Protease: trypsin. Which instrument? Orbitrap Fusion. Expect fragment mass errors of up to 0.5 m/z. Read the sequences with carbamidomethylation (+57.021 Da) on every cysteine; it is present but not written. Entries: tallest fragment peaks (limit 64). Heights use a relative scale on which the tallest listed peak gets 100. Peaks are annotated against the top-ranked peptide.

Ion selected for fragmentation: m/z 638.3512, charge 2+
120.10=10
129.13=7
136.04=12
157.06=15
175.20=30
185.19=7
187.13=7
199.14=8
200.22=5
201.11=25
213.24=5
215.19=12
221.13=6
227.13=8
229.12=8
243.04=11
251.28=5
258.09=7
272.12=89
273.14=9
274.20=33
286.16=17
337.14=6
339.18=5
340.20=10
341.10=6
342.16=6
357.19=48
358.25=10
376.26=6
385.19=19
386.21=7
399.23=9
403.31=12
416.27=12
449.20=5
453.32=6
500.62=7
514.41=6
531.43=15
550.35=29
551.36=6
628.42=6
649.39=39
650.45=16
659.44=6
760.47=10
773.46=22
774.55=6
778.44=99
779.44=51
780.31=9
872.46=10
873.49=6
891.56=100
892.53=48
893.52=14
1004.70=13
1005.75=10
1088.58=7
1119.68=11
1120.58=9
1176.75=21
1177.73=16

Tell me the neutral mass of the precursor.
First m/z − 1.00728, then × 2: 1274.688 Da.

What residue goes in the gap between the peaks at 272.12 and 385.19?
A gap of 113.07 fits leucine or isoleucine (L/I), residue mass 113.08.

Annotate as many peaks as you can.
175.20 (y1 +R) | 274.20 (y2 +V) | 403.31 (y3 +E) | 550.35 (y4 +F) | 649.39 (y5 +V) | 778.44 (y6 +E) | 891.56 (y7 +I) | 1004.70 (y8 +I) | 1119.68 (y9 +D) | 1176.75 (y10 +G) | 157.06 (b2 +VG) | 272.12 (b3 +D) | 385.19 (b4 +I) | 760.47 (y6-H2O) | 129.13 (a2) | 357.19 (a4) | 120.10 (imm. F) | 551.36 (y4 13C) | 650.45 (y5 13C) | 779.44 (y6 13C) | 892.53 (y7 13C) | 1005.75 (y8 13C) | 1120.58 (y9 13C) | 1177.73 (y10 13C)

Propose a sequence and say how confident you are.
VGDIIEVFEVR, almost certain, 99%

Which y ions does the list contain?
y1, y2, y3, y4, y5, y6, y7, y8, y9 and y10.